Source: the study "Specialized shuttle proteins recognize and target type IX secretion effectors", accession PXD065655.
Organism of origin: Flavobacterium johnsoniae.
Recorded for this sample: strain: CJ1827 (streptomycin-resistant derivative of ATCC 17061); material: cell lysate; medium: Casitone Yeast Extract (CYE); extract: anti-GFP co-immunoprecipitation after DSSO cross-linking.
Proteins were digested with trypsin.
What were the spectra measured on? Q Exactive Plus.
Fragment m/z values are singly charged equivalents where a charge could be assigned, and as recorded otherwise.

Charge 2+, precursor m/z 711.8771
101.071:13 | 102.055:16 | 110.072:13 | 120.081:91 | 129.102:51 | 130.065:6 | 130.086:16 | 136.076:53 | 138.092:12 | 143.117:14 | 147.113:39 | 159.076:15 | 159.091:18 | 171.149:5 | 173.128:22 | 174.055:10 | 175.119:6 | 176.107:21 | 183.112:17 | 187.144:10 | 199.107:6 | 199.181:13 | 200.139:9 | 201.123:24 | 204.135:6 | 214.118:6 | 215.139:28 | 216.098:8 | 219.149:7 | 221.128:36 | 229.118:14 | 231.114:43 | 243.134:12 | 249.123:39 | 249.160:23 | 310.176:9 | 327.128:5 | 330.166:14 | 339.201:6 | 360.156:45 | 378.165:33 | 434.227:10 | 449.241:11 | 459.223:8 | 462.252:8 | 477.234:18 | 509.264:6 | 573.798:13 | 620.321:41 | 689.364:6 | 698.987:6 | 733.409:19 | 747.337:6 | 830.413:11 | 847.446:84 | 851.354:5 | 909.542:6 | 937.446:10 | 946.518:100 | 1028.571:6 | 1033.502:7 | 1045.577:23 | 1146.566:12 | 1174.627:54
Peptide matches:
1. FTEVVNLGTTS(fo)VK	weak
2. FTEVVNLGTT(fo)SVK	very weak
The fragments leave the site open.
Measured neutral mass: 1421.740 Da
Ion assignments (best match):
  102.055 E immonium
  120.081 F immonium
  129.102 y1-H2O
  130.086 y1-NH3
  147.113 y1
  159.076 internal-GT
  201.123 internal-EV-CO
  214.118 internal-VN
  221.128 a2
  229.118 internal-EV
  231.114 b2-H2O
  249.123 b2
  330.166 internal-TEV
  360.156 b3-H2O
  378.165 b3
  449.241 a4
  459.223 b4-H2O
  462.252 y4
  477.234 b4
  620.321 y6
  733.409 y7
  830.413 y8-NH3
  847.446 y8
  946.518 y9
  1028.571 y10-NH3
  1045.577 y10
  1174.627 y11